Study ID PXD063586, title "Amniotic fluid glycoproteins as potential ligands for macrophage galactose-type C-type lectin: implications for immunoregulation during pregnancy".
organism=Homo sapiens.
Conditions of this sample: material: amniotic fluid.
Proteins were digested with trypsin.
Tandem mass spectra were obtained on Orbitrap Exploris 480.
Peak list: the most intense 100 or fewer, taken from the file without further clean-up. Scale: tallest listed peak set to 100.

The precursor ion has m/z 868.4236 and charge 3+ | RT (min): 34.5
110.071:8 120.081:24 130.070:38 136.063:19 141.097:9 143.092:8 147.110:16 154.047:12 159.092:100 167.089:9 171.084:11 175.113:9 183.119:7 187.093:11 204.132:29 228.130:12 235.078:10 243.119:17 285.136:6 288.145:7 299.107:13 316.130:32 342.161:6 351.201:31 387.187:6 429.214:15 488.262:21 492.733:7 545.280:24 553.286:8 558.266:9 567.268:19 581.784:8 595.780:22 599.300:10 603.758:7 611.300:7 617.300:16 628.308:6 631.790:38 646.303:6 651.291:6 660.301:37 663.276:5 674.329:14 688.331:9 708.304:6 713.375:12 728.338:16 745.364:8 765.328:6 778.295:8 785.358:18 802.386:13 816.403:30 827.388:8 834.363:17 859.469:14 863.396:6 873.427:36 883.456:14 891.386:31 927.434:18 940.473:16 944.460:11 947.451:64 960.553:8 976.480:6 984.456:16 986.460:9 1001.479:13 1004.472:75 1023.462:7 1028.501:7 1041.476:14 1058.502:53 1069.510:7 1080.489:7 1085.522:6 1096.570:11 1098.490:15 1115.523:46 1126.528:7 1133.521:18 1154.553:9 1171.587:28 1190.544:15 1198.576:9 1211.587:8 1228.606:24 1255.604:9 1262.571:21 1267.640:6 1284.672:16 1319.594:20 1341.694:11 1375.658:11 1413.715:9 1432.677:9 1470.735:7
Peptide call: SM(+15.99)GGK(+57.02)EDLIWELLNQAQEHFGK (prob. 0.55); alternatively SM(+15.99)GGKE(+57.02)DLIWELLNQAQEHFGK (prob. 0.15)
These differ only in where the modification sits.
Explained peaks, assuming the first:
110.071	H immonium
120.081	F immonium
159.092	W immonium
204.132	y2
235.078	b2
285.136	internal HF
316.130	internal WE
351.201	y3
429.214	internal IWE
488.262	y4
595.780	b10++
599.300	y5-H2O
617.300	y5
651.291	b11-H2O++
660.301	b11++
663.276	b6
728.338	y6-NH3
745.364	y6
778.295	b7
816.403	y7
827.388	b8-CH4SO
863.396	a8
891.386	b8
927.434	y8-NH3
940.473	b9-CH4SO
944.460	y8
976.480	a9
986.460	b9-H2O
1004.472	b9
1041.476	y9-NH3
1058.502	y9
1154.553	y10-NH3
1171.587	y10
1190.544	b10
1267.640	y11-NH3
1284.672	y11
1319.594	b11
1413.715	y12
1432.677	b12